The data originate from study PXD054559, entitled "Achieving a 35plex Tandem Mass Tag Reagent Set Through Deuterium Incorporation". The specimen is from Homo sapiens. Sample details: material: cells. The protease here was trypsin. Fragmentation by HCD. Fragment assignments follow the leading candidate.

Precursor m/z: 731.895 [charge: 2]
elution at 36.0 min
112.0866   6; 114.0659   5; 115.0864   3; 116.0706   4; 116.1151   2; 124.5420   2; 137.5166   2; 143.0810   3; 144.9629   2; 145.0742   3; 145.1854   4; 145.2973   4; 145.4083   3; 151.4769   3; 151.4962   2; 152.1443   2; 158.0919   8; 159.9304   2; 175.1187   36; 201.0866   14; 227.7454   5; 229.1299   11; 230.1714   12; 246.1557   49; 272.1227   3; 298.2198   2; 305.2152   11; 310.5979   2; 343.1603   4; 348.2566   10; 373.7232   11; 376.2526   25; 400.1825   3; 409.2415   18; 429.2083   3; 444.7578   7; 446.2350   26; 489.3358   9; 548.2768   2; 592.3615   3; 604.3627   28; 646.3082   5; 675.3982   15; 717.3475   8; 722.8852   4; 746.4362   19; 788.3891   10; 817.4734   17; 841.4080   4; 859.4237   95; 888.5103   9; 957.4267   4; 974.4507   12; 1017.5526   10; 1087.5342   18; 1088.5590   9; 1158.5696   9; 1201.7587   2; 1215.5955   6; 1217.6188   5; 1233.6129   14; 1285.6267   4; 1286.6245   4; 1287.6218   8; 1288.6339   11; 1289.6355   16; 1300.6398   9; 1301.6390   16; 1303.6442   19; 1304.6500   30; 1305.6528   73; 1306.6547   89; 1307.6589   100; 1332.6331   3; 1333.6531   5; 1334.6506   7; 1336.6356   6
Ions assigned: 112.0866 imm(R-NH3); 115.0864 int(AA-CO); 143.0810 int(AA); 158.0919 y1-NH3; 175.1187 y1; 201.0866 int(AE); 229.1299 y2-NH3; 246.1557 y2; 272.1227 int(AAE); 305.2152 intact tag; 343.1603 int(AAAE); 348.2566 a1; 376.2526 b1; 429.2083 y4-NH3; 446.2350 y4; 489.3358 b2; 604.3627 b3; 646.3082 y6; 675.3982 b4; 717.3475 y7; 722.8852 prec-H2O++; 746.4362 b5; 788.3891 y8; 817.4734 b6; 841.4080 y9-H2O; 859.4237 y9; 888.5103 b7; 957.4267 y10-NH3; 974.4507 y10; 1017.5526 b8; 1087.5342 y11
Interpretation: (tmtpro)-ALDAAAAEAEAR - near certain, 99%
Modifications: a TMTpro tag on the N-terminus
Bonds covered: 10 of 11